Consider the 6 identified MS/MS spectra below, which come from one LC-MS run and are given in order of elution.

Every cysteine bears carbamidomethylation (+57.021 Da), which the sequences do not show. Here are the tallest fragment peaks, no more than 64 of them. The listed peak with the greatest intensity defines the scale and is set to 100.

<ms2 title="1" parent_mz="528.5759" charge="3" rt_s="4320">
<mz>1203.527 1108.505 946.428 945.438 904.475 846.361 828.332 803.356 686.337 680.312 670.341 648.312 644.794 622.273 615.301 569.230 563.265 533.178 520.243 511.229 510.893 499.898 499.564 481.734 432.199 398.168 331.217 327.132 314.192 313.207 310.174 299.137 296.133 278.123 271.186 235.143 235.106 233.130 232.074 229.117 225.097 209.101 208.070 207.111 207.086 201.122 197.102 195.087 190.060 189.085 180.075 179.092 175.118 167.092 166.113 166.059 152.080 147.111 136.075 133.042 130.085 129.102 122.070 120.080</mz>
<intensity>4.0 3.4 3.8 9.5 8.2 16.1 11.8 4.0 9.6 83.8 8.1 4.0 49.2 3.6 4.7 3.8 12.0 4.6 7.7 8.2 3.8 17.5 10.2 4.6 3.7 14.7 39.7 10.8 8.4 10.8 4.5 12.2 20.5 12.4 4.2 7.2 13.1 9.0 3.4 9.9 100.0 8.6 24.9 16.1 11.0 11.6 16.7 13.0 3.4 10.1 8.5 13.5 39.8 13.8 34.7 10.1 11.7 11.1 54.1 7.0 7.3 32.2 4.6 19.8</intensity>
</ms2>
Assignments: 175.118 y1 +R | 331.217 y2 +R | 166.113 y2(2+) | 432.199 y6(2+) | 481.734 y7(2+) +V | 563.265 y8(2+) +Y | 644.794 y9(2+) +Y | 680.312 y10(2+) +A | 499.564 y11(3+) +H | 225.097 b2 +SH | 296.133 b3 +A | 313.207 y2-H2O | 314.192 y2-NH3 | 615.301 y4-NH3 | 686.337 y5-NH3 | 846.361 y6-NH3 | 945.438 y7-NH3 | 207.086 b2-H2O | 278.123 b3-H2O | 197.102 a2 | 207.111 internal-AY-CO | 209.101 internal-HA | 232.074 internal-CA | 235.106 internal-AY | 299.137 internal-YY-CO | 327.132 internal-YY | 398.168 internal-AYY | 533.178 internal-CAWD | 133.042 immonium C(cam) | 136.075 immonium Y | 499.898 y11(3+) M+1
Candidates:
* SHAYYVCAWDRR (confidence 99%)
Mods: only the fixed ones

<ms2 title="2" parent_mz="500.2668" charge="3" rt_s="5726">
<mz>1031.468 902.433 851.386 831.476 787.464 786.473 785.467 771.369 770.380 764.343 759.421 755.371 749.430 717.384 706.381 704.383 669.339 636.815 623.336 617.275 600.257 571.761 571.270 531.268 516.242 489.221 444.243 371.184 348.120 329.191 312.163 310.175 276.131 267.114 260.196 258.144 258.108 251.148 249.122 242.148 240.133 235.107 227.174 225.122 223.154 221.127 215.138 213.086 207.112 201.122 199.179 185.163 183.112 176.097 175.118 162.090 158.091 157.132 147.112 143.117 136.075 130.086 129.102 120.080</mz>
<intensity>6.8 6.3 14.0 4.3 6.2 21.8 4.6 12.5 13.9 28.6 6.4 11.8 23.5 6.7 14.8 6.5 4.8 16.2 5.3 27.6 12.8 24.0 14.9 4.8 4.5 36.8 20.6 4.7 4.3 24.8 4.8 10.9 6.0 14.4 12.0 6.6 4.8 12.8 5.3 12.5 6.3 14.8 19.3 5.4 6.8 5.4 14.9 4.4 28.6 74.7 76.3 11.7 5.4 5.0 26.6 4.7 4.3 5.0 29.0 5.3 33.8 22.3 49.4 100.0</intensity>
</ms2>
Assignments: 147.112 y1 +K | 444.243 y4 +PAE | 531.268 y5 +S | 755.371 y7 +HS | 902.433 y8 +F | 1031.468 y9 +E | 516.242 y9(2+) | 636.815 y11(2+) +IQ | 227.174 b2 +LL | 129.102 y1-H2O | 130.086 y1-NH3 | 258.144 y2-H2O | 571.270 y10-H2O(2+) | 571.761 y10-NH3(2+) | 199.179 a2 | 120.080 immonium F
Candidates:
* LLIQEFHSSPAEK (confidence 99%)
Mods: none

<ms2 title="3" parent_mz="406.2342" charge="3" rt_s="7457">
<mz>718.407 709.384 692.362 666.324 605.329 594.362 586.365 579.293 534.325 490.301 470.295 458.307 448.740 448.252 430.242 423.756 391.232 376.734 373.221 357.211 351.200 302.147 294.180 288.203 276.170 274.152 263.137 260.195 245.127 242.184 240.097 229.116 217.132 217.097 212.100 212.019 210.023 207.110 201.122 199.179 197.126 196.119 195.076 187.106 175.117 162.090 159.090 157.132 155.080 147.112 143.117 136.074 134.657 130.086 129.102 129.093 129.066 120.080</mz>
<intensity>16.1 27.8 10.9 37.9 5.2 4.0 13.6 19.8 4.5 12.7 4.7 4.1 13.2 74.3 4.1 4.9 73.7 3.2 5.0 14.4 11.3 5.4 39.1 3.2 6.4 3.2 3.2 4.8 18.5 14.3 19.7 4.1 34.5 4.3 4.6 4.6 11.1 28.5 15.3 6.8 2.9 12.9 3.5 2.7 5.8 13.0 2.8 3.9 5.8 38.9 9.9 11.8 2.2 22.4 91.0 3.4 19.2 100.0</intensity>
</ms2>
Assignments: 147.112 y1 +K | 294.180 y2 +F | 391.232 y3 +P | 196.119 y3(2+) | 490.301 y4 +V | 605.329 y5 +D | 718.407 y6 +I | 423.756 y7(2+) +K | 129.102 y1-H2O | 130.086 y1-NH3 | 276.170 y2-H2O | 373.221 y3-H2O | 351.200 y6-NH3(2+) | 240.097 b2-H2O | 594.362 b5-H2O | 709.384 b6-H2O | 197.126 internal-VP | 201.122 internal-ID-CO | 217.132 internal-PF-CO | 229.116 internal-ID | 242.184 internal-LK | 245.127 internal-PF | 357.211 internal-KID | 470.295 internal-LKID | 120.080 immonium F
Candidates:
* EQLKIDVPFK (confidence 99%)
Mods: none

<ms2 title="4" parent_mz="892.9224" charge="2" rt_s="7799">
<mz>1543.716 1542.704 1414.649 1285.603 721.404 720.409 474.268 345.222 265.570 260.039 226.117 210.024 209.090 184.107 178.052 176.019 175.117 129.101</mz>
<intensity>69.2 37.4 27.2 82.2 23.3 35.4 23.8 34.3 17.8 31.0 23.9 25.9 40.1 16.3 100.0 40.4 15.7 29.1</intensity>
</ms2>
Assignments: 175.117 y1 +R | 345.222 y3 +GL | 474.268 y4 +E | 720.409 y6 +FV | 1285.603 y11 | 1542.704 y13 +EQ | 226.117 b2-NH3 | 1543.716 y13 M+1
Candidates:
* NKEQGTYEDFVEGLR (confidence 90%)
Mods: none

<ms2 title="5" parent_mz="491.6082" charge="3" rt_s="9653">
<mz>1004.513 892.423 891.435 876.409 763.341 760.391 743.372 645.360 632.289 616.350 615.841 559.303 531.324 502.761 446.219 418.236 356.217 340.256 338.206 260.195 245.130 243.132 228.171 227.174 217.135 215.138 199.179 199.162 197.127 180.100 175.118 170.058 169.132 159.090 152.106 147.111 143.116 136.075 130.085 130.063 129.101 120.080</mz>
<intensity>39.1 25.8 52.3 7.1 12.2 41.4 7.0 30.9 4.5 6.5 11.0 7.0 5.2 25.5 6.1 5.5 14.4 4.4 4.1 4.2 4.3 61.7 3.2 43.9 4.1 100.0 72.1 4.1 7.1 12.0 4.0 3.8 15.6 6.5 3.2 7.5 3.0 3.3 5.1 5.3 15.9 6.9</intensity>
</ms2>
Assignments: 147.111 y1 +K | 418.236 y3 +RD | 531.324 y4 +L | 645.360 y5 +N | 760.391 y6 +D | 891.435 y7 +M | 446.219 y7(2+) | 1004.513 y8 +L | 502.761 y8(2+) | 559.303 y9(2+) +L | 615.841 y10(2+) +L | 243.132 b2 +LE | 356.217 b3 +L | 129.101 y1-H2O | 130.085 y1-NH3 | 743.372 y6-NH3 | 338.206 b3-H2O | 215.138 a2 | 199.179 internal-LL-CO | 217.135 internal-LM-CO | 227.174 internal-LL | 245.130 internal-LM | 340.256 internal-LLL
Candidates:
* LELLLMDNLRDK (confidence 99%)
Mods: none

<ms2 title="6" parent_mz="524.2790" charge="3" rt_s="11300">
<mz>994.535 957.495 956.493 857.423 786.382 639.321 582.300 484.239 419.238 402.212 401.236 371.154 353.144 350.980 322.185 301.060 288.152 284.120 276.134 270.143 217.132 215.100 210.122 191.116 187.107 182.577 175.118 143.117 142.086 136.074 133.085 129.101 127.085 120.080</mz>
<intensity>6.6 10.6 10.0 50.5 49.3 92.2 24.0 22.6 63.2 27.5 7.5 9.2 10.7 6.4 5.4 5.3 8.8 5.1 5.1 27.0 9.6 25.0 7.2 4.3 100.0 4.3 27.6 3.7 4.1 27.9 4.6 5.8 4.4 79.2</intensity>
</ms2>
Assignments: 175.118 y1 +R | 322.185 y2 +F | 419.238 y3 +P | 210.122 y3(2+) | 582.300 y4 +Y | 639.321 y5 +G | 786.382 y6 +F | 857.423 y7 +A | 956.493 y8 +V | 215.100 b2 +DV | 402.212 y3-NH3 | 284.120 b3-H2O | 371.154 b4-H2O | 484.239 b5-H2O | 187.107 a2 | 270.143 internal-SSI-H2O | 276.134 internal-AFG | 288.152 internal-SSI | 401.236 internal-SSII | 120.080 immonium F | 136.074 immonium Y | 957.495 y8 M+1
Candidates:
* DVSSIIVAFGYPFR (confidence 99%)
Mods: none

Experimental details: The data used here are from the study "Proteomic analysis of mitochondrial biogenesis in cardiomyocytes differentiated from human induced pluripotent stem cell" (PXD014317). Organisms in this study: Homo sapiens and Mus musculus. Protease: trypsin. Analysis was carried out on Q Exactive.